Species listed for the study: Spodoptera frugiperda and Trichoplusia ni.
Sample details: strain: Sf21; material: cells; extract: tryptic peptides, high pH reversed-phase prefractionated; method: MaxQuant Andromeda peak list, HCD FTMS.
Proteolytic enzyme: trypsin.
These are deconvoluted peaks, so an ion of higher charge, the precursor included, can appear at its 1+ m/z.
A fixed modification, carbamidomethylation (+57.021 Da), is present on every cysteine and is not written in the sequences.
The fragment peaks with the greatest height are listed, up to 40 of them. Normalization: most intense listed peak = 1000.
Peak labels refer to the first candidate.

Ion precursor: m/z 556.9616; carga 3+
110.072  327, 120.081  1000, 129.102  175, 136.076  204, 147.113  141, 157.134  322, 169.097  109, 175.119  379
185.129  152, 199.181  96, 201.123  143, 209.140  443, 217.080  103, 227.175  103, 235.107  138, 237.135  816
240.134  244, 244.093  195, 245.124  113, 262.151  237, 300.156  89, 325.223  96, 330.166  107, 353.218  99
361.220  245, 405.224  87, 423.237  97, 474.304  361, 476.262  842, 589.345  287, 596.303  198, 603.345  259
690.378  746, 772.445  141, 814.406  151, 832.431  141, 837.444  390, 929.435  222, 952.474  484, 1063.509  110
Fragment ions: y(1)+ 175.119; y(2)+ 262.151; y(3)+ 361.220; y(4)+ 474.304; y(5)+ 603.345; y(6)+ 690.378; y(7)+ 837.444; y(8)+ 952.474; b(2)+ 237.135; b(4)+ 405.224; b(5)+ 476.262; b(6)+ 589.345; b(8)+ 832.431; y(2)-NH3+ 245.124; y(9)-NH3+ 1063.509; a(2)+ 209.140; internal-AL-CO 157.134; internal-PA 169.097; internal-AL 185.129; internal-SE 217.080; internal-FS 235.107; internal-PAA 240.134; internal-QD 244.093; internal-SEL 330.166; internal-PAAL 353.218; internal-PAALQD 596.303; imm H 110.072; imm F 120.081
Best hit: HVPAALQDFSELVSR [99%]
Monoisotopic mass: 1667.8631 Da
Precursor error: -0.1 ppm
Backbone bonds with an ion: 12 of 14
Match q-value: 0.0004
Neutral mass: 1667.863 Da
Stretches of unproven order: H1-V2, P3-A4